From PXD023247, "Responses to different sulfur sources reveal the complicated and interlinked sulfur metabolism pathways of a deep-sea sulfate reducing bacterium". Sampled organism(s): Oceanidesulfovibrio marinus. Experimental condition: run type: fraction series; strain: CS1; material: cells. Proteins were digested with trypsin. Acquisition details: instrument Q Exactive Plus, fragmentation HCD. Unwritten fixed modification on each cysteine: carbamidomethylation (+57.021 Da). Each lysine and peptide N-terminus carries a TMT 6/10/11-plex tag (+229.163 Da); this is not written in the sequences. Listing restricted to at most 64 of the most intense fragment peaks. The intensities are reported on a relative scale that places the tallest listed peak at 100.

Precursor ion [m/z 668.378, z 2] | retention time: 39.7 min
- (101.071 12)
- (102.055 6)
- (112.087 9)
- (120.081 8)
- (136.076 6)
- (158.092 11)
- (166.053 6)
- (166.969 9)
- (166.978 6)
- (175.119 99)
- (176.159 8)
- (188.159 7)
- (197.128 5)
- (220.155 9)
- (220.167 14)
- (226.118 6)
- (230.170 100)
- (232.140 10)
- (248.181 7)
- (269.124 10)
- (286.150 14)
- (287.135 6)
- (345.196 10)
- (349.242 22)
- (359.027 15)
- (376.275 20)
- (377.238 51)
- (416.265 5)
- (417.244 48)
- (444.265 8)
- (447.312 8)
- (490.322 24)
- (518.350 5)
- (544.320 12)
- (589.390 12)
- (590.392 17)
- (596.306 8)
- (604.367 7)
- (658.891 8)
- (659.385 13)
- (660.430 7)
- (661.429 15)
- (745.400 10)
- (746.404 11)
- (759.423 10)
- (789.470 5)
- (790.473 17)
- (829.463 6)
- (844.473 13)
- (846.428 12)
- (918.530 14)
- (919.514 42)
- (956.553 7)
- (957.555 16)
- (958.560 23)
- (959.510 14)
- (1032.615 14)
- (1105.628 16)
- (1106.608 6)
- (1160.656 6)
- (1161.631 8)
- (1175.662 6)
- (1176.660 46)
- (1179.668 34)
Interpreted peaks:
mz,ion
102.055,E immonium
112.087,R-NH3 immonium
120.081,F immonium
158.092,y1-NH3
175.119,y1
230.170,whole tag
286.150,y2-H2O
287.135,y2-NH3
349.242,a1
377.238,b1
417.244,y3
490.322,b2
604.367,b4
846.428,y8
919.514,b7
959.510,y9
1161.631,b9
Top candidate: FLGGVTDIER 99%
Elemental formula: C57[13C]4H99N14[15N]O18; Calculated monoisotopic mass: 1334.7397 Da; Explained intensity: 47%; Cleavages seen: 5 of 9; Observed mass: 1334.741 Da; Stretches of unproven order: V5-D7, I8-E9